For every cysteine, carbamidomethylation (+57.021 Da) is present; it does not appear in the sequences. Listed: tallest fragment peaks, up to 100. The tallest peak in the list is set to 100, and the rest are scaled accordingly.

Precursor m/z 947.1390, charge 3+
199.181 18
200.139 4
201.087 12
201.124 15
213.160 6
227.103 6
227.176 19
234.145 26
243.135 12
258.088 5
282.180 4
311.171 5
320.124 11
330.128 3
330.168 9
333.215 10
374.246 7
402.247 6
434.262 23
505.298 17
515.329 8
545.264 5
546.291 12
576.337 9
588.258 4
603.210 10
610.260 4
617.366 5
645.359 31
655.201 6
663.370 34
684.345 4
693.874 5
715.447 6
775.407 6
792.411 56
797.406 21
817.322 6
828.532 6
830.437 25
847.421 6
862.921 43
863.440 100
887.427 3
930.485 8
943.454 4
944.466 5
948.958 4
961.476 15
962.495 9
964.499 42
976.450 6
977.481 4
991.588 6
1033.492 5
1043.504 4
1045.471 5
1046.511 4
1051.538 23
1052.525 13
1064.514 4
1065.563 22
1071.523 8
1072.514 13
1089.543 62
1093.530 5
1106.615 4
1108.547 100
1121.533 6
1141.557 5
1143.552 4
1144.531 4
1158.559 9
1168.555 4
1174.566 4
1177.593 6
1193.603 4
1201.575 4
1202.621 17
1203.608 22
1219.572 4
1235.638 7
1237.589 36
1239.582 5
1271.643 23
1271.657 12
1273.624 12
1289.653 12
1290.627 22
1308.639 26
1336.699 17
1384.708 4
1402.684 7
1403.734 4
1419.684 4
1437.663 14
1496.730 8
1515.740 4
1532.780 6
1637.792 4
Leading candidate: LLFGDVGQMQLSLEAEGSTAESAATVSK
Confidence: 99%
Mass error: -0.2 ppm | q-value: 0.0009 | From protein: Fibrinogen alpha chain (fga, B8A5L6) | Residues: 245-272 | Stretches of unproven order: G4-D5, G7-Q8, S27-K28
Ion assignments: 1108.547 y(12), 863.440 y(9), 1089.543 b(10), 792.411 y(8), 964.499 y(10), 1237.589 y(13), 663.370 y(7), 645.359 b(6), 234.145 y(2), 1308.639 y(14), 830.437 b(8), 1051.538 y(11), 434.262 y(4), 1271.643 b(12)-H2O, 1290.627 y(14)-H2O, 227.176 b(2), 199.181 a(2), 505.298 y(5), 1202.621 b(11), 201.124 internal-LS, 961.476 b(9), 1437.663 y(15), 1072.514 b(10)-NH3, 1289.653 b(12), 243.135 internal-LE, 201.087 internal-EA, 546.291 b(5), 320.124 internal-FGD, 333.215 y(3), 330.168 internal-SLE, 576.337 y(6), 1071.523 b(10)-H2O, 374.246 b(3), 617.366 a(6), 944.466 b(9)-NH3, 1219.572 y(13)-H2O, 1419.684 y(15)-H2O, 1637.792 y(17), 1384.708 b(13)-H2O, 330.128 internal-EAE

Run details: Source organism: Danio rerio. Sample details: material: regenerating mandible tissue. Digest: trypsin. Mass spectrometer: Q Exactive HF. These are deconvoluted peaks, so an ion of higher charge, the precursor included, can appear at its 1+ m/z.